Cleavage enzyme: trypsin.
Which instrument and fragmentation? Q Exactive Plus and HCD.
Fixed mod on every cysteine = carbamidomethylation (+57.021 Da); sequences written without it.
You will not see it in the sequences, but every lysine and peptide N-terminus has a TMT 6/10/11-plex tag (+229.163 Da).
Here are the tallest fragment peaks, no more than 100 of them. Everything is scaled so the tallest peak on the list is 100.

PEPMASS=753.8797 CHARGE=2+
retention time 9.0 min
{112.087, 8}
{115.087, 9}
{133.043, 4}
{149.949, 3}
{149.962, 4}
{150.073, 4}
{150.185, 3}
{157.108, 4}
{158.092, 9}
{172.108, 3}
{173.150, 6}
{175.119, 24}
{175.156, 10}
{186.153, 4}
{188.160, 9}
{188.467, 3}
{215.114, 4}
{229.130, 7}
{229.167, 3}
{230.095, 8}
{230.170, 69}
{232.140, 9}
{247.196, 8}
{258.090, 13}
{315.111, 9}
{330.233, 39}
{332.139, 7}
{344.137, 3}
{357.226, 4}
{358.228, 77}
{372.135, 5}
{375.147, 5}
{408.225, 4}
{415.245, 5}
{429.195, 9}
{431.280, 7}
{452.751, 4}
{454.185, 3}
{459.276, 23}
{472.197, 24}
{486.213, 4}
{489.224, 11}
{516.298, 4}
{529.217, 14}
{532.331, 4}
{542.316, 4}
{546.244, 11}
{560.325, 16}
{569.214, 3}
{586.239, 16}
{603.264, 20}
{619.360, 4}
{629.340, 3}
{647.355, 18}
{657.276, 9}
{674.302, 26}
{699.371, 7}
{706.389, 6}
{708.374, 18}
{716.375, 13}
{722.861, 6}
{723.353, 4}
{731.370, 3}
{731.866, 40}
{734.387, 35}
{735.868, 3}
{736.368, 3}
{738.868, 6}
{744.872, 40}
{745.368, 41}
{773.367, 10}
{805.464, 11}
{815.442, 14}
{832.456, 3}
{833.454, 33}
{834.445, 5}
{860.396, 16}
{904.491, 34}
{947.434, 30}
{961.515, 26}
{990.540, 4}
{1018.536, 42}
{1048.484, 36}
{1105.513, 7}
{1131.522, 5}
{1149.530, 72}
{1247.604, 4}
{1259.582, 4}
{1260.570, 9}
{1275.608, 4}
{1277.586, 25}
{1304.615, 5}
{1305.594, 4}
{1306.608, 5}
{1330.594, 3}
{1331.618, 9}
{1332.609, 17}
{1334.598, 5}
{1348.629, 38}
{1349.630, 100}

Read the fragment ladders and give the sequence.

With m/z 753.8797 and charge 2+, the precursor has a neutral mass of 1505.745 Da.

Reading from the C-terminal end, the y series starts at water plus a proton (19.018):
y1 175.119: +156.101 = R
y2 232.140: +57.021 = G
y4 489.224: +257.084 = a gap that may be C(+57.02) + P, or E + Q (this step gives no order)
y5 546.244: +57.020 = G
y6 603.264: +57.020 = G
y7 674.302: +71.038 = A
y8 773.367: +99.065 = V
y9 860.396: +87.029 = S
y10 947.434: +87.038 = S
y11 1048.484: +101.050 = T
y12 1149.530: +101.046 = T
Gap between the last y ion and the whole peptide (MH+): 357.22 = Q with the terminal +229.16

The b series is read from the N-terminus and starts from a proton (1.007):
b1 358.228: +357.221 = Q with the terminal +229.16
b2 459.276: +101.048 = T
b3 560.325: +101.049 = T
b4 647.355: +87.030 = S
b5 734.387: +87.032 = S
b6 833.454: +99.067 = V
b7 904.491: +71.037 = A
b8 961.515: +57.024 = G
b9 1018.536: +57.021 = G
b11 1275.608: +257.072 = a gap that may be C(+57.02) + P (this step gives no order)
From the final b ion to the whole peptide (MH+ minus water): 213.13 = a gap that may be G + R (this step gives no order)

Reading, N- to C-terminus: QTTSSVAGG<257.072>GR (unresolved stretches are given as masses).

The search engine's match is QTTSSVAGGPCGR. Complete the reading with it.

The gap of 257.072 is PC(+57.02), calculated 257.083.
The peptide's calculated mass is 1505.746 Da.

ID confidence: 99%
Ions assigned: [(112.087, "Imm-R-NH3"), (133.043, "Imm-C(cam)"), (157.108, "y(1)-H2O"), (158.092, "y(1)-NH3"), (175.119, "y(1)"), (215.114, "y(2)-NH3"), (230.095, "PC-CO internal"), (230.170, "intact tag"), (232.140, "y(2)"), (258.090, "PC internal"), (315.111, "GPC internal"), (330.233, "a(1)"), (358.228, "b(1)"), (372.135, "GGPC internal"), (375.147, "y(3)-NH3"), (431.280, "a(2)"), (459.276, "b(2)"), (472.197, "y(4)-NH3"), (489.224, "y(4)"), (529.217, "y(5)-NH3"), (532.331, "a(3)"), (542.316, "b(3)-H2O"), (546.244, "y(5)"), (560.325, "b(3)"), (586.239, "y(6)-NH3"), (603.264, "y(6)"), (619.360, "a(4)"), (629.340, "b(4)-H2O"), (647.355, "b(4)"), (657.276, "y(7)-NH3"), (674.302, "y(7)"), (706.389, "a(5)"), (716.375, "b(5)-H2O"), (734.387, "b(5)"), (744.872, "precursor-H2O²⁺"), (745.368, "precursor-NH3²⁺"), (773.367, "y(8)"), (805.464, "a(6)"), (815.442, "b(6)-H2O"), (833.454, "b(6)"), (860.396, "y(9)"), (904.491, "b(7)"), (947.434, "y(10)"), (961.515, "b(8)"), (990.540, "a(9)"), (1018.536, "b(9)"), (1048.484, "y(11)"), (1131.522, "y(12)-H2O"), (1149.530, "y(12)"), (1275.608, "b(11)")]